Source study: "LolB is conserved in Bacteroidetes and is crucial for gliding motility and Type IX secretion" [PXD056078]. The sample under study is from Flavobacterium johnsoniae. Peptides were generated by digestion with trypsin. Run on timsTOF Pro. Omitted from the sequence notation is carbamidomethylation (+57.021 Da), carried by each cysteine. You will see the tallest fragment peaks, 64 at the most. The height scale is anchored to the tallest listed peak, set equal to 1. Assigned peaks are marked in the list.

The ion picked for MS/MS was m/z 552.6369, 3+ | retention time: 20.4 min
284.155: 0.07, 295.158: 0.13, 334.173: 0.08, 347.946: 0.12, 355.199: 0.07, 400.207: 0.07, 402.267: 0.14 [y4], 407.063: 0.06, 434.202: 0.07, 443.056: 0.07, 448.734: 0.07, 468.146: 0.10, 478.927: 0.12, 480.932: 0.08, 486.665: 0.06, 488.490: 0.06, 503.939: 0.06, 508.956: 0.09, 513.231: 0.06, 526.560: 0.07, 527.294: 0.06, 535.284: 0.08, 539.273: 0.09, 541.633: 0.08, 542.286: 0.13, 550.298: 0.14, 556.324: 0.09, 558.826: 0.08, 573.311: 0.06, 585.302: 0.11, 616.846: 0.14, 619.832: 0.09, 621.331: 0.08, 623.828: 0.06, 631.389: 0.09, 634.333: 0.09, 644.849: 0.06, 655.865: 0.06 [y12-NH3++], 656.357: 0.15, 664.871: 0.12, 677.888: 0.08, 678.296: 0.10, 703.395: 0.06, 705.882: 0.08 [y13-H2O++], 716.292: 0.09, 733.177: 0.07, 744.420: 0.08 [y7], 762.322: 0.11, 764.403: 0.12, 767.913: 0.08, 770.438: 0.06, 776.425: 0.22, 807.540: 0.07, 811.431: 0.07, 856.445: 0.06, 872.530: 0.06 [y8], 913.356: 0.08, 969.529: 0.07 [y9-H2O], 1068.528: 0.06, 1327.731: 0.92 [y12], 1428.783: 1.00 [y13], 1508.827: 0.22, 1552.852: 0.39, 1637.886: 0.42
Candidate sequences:
#1 NLTPDKDKNIDAAIK | 0.90
Mods: none | Elemental formula: C71H122N20O25 | Matched intensity: 30% | Species: Flavobacterium johnsoniae | Neutral mass: 1654.889 Da | Order taken from the database: N1-L2, P4-D7, N9-D11, A12-K15